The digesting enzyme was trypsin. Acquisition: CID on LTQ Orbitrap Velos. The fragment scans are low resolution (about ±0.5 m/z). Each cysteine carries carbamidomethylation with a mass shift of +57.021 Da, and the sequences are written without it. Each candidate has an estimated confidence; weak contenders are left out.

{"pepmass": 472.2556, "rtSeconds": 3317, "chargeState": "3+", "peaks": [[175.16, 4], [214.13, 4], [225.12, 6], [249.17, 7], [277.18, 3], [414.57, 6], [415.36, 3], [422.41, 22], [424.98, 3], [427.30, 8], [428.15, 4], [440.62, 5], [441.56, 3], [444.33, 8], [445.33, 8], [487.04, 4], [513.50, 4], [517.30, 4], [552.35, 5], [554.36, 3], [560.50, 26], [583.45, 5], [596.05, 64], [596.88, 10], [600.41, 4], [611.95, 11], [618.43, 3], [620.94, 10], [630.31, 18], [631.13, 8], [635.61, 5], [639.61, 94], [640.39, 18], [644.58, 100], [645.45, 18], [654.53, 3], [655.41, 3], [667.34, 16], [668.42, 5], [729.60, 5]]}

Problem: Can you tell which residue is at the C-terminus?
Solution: Arginine (R)

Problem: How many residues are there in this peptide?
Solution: 13 residues long.

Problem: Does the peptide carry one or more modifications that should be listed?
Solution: Modifications to report: none.

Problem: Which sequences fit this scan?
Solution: HSAFETAAGVLRR
Probability: 0.99

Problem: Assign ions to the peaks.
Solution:
175.16 → y1
444.33 → y3
600.41 → y5
422.41 → y8++
487.04 → y9++
560.50 → y10++
596.05 → y11++
639.61 → y12++
225.12 → b2
620.94 → b12++
630.31 → y12-H2O++
611.95 → b12-H2O++

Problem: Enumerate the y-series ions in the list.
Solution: y1, y3, y5, y8, y9, y10, y11 and y12.

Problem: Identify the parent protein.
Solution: ATP F0F1 synthase subunit alpha (FEF30_02985, A0ABD4SWP4, Mesomycoplasma hyopneumoniae), residues 106 to 118 (other genes whose proteins hold it: 1).

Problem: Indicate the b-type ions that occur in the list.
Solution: b2 and b12.